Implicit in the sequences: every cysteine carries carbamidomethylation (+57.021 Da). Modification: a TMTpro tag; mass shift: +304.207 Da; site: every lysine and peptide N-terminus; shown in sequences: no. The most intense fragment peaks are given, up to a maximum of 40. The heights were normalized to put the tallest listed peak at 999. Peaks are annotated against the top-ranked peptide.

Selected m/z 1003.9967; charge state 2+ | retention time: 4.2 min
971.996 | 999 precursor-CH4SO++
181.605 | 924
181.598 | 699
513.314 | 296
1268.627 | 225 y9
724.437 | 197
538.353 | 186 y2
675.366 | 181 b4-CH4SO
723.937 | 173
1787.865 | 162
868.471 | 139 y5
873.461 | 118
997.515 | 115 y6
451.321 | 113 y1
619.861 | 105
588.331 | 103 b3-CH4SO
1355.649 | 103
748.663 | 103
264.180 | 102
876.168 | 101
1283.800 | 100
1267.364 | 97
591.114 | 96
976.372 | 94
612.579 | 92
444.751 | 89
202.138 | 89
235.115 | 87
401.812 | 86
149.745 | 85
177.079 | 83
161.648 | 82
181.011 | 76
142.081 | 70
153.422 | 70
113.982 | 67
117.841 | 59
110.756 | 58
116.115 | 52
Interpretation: EM(ox)ASPSSESNESK (confidence 90%)
PTMs: oxidation on M2 | Formula: C69[13C]14H137N17[15N]4O33S | Mass error: +1.4 ppm | Share of listed intensity explained: 31% | Bond coverage: 5 of 12 | Organism: Mus musculus | Order not shown by the fragments: E1-S4, P5-S7, S9-E11

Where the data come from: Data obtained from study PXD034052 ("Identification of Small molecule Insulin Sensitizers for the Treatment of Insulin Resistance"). The sample under study is from Mus musculus. Conditions of this sample: multiplex: pooled TMTpro-16plex channels of mixed experimental conditions. The digestion used trypsin. Fragmentation: HCD; instrument: Orbitrap Eclipse.